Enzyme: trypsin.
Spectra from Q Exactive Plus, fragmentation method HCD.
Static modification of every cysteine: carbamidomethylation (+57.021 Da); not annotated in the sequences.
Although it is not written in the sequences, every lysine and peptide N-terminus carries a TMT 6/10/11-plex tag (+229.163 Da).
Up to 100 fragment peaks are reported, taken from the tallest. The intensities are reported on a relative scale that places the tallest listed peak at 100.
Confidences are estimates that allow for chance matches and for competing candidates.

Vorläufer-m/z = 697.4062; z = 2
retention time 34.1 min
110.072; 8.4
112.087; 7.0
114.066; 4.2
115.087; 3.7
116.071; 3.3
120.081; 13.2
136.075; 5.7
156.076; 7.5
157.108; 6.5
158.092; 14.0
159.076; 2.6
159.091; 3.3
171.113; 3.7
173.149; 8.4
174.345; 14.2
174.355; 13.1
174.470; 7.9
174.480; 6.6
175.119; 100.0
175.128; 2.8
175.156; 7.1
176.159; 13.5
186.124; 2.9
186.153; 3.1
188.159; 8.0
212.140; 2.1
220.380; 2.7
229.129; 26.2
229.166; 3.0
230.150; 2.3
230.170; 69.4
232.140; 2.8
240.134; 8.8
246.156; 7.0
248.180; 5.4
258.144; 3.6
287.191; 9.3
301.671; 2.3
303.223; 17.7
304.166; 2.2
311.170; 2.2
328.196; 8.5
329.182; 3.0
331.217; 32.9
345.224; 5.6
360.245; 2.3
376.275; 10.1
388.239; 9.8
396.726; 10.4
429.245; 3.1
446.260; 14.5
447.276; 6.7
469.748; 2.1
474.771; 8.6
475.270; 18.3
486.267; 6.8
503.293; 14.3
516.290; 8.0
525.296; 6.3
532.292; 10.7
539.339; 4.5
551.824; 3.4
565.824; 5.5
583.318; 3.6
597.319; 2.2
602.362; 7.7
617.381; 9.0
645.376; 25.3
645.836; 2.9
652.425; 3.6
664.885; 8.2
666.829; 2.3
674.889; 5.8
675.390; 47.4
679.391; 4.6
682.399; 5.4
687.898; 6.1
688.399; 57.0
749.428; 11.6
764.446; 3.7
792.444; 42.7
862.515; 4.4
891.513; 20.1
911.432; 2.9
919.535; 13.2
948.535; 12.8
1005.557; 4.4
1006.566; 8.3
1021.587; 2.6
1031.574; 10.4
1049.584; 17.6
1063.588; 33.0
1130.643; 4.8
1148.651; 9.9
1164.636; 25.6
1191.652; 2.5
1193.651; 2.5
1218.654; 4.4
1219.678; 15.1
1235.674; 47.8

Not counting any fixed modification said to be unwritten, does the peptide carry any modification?
No modification to report.

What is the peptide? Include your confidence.
TGSGLFVGTVAR [0.99]

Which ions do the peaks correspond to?
175.119 y1; 246.156 y2; 345.224 y3; 503.293 y5; 602.362 y6; 749.428 y7; 862.515 y8; 919.535 y9; 1006.566 y10; 1063.588 y11; 331.217 b1; 388.239 b2; 475.270 b3; 532.292 b4; 645.376 b5; 792.444 b6; 891.513 b7; 948.535 b8; 1049.584 b9; 1148.651 b10; 1219.678 b11; 157.108 y1-H2O; 158.092 y1-NH3; 229.129 y2-NH3; 328.196 y3-NH3; 429.245 y4-NH3; 486.267 y5-NH3; 1031.574 b9-H2O; 1130.643 b10-H2O; 303.223 a1; 360.245 a2; 447.276 a3; 617.381 a5; 764.446 a6; 1021.587 a9; 688.399 p-H2O 2+; 159.076 internal GT; 171.113 internal GL; 240.134 internal SGL-H2O; 258.144 internal SGL; 304.166 internal FVG; 329.182 internal GTVA; 112.087 imm. R-NH3; 120.081 imm. F; 230.170 intact tag

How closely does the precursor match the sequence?
Using the theoretical m/z of 697.4037, one obtains an error of +3.6 ppm.

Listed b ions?
b1, b2, b3, b4, b5, b6, b7, b8, b9, b10 and b11.

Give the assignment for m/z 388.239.
The annotation at m/z 388.239 is b2, which stands for the first 2 residues (TG), charge 1+.